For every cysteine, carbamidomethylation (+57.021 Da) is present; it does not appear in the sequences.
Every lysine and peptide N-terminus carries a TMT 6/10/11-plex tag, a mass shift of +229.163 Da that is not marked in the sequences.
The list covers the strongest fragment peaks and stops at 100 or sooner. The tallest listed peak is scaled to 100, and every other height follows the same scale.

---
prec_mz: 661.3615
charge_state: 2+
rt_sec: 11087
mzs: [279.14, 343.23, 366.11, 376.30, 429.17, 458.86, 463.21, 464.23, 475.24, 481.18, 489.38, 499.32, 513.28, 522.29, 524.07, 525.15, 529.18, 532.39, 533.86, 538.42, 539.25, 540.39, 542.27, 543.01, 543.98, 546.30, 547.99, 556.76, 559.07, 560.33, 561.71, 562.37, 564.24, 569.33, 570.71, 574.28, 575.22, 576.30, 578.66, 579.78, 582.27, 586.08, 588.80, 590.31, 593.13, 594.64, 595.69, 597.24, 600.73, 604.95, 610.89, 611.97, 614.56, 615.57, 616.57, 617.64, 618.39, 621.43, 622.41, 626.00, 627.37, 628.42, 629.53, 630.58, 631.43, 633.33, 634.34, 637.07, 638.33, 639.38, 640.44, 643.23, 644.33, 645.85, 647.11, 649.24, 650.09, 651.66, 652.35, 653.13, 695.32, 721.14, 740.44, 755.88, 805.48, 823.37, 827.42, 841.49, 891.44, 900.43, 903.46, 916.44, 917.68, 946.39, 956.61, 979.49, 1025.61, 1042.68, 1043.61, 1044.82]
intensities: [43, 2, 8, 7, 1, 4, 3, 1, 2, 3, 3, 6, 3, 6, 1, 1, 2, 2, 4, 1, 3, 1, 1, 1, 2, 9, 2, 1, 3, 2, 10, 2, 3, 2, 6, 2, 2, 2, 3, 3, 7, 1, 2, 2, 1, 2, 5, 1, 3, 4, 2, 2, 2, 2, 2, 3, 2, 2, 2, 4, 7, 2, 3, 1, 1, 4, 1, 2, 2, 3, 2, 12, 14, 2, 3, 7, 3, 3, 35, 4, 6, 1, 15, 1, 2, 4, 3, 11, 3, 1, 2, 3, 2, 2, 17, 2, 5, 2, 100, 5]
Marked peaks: 279.14 -> y2 +PY; 366.11 -> y3 +S; 481.18 -> y4 +D; 582.27 -> y5 +T; 695.32 -> y6 +L; 823.37 -> y7 +Q; 343.23 -> b1 +I; 499.32 -> b3 +GV; 627.37 -> b4 +Q; 740.44 -> b5 +L; 841.49 -> b6 +T; 956.61 -> b7 +D; 1043.61 -> b8 +S; 463.21 -> y4-H2O; 564.24 -> y5-H2O; 1025.61 -> b8-H2O; 652.35 -> precursor-H2O 2+; 464.23 -> y4-H2O isotope; 628.42 -> b4 isotope
Proposed peptides:
1. IGVQLTDSPY	99%
PTMs: only the fixed ones; Formula: C57[13C]4H97N12[15N]O19; Mass error: -3.3 ppm; Bonds covered: 7 of 9; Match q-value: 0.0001; Precursor neutral mass: 1320.708 Da; Cleavage: one end was not made by the enzyme; Residues whose order the peaks leave open: G2-V3, P9-Y10

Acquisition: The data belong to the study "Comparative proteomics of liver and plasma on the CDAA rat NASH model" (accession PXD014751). Source organism: Rattus norvegicus. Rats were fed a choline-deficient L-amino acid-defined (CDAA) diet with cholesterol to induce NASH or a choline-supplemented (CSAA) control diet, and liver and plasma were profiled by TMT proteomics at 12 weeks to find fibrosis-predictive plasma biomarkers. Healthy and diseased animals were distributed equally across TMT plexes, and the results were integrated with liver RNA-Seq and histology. Sample details: strain: Han Wistar (RjHan:WI); time: 12 weeks on diet; diet: CDAA and CSAA animals mixed in one TMT plex. Digestion: trypsin. Recorded with CID fragmentation (instrument: Orbitrap Fusion Lumos). MS2 resolution: low (0.5 m/z tolerance).